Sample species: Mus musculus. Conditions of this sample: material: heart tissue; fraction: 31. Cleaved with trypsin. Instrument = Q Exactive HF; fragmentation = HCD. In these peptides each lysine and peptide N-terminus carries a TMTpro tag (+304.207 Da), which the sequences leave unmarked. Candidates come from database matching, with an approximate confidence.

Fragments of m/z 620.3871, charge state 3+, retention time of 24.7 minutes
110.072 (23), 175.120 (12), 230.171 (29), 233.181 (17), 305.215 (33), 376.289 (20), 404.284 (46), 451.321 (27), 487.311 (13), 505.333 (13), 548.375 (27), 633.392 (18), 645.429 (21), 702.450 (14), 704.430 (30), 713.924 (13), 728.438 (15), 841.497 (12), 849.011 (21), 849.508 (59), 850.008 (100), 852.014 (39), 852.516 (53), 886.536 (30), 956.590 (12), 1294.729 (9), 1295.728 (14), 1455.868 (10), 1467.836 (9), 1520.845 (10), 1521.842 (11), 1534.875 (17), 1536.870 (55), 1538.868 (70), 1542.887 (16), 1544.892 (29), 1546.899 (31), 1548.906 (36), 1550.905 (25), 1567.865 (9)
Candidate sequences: {"VTAGALRPSGPPK": 0.99}
PTMs: only the fixed ones
Chemical formula: C71[13C]14H145N19[15N]4O22
Precursor error: +5.9 ppm
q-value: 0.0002
Precursor neutral mass: 1858.139 Da
Order taken from the database: A3-G4, L6-R7, P8-S9
Explained peaks:
110.072 23 ?
175.120 12 ?
230.171 29 ?
233.181 17 ?
305.215 33 whole tag
376.289 20 a1
404.284 46 b1
451.321 27 y1
487.311 13 b7²⁺
505.333 13 b2
548.375 27 y2
633.392 18 b4
645.429 21 y3
702.450 14 y4
704.430 30 b5
713.924 13 ?
728.438 15 y12²⁺
841.497 12 ?
849.011 21 ?
849.508 59 ?
850.008 100 ?
852.014 39 ?
852.516 53 ?
886.536 30 y6
956.590 12 b7-NH3
1294.729 9 ?
1295.728 14 ?
1455.868 10 y12
1467.836 9 ?
1520.845 10 ?
1521.842 11 ?
1534.875 17 ?
1536.870 55 ?
1538.868 70 ?
1542.887 16 ?
1544.892 29 ?
1546.899 31 ?
1548.906 36 ?
1550.905 25 ?
1567.865 9 ?